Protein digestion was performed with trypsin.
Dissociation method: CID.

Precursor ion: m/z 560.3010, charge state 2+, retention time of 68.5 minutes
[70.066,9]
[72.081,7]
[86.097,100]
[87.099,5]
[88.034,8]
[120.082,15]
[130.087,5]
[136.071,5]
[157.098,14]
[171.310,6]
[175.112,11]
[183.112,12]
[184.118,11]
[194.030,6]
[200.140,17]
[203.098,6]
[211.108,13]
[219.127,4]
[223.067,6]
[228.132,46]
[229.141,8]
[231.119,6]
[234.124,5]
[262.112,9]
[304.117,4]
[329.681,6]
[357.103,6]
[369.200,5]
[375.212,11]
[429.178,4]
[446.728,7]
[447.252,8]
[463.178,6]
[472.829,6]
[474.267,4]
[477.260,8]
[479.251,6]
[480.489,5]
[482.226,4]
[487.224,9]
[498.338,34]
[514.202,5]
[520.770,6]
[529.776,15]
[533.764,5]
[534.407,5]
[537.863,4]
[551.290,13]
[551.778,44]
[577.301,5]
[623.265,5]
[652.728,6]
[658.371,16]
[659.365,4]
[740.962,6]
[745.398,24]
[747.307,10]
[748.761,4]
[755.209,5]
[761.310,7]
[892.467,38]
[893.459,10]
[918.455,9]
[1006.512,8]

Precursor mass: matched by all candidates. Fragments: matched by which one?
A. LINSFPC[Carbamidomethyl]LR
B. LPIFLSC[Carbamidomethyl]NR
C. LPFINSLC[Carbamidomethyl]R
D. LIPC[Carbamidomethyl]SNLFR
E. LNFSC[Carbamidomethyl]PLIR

E = LNFSC[Carbamidomethyl]PLIR.

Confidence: 0.99
Fragment matches:
  498.34 y4
  658.37 y5
  745.40 y6
  892.47 y7
  1006.51 y8
  228.13 b2
  211.11 b2-17
  200.14 a2
  551.29 precursor-18^2+
  70.07 P immonium
  86.10 L/I immonium
  120.08 F immonium
  87.10 L/I immonium iso1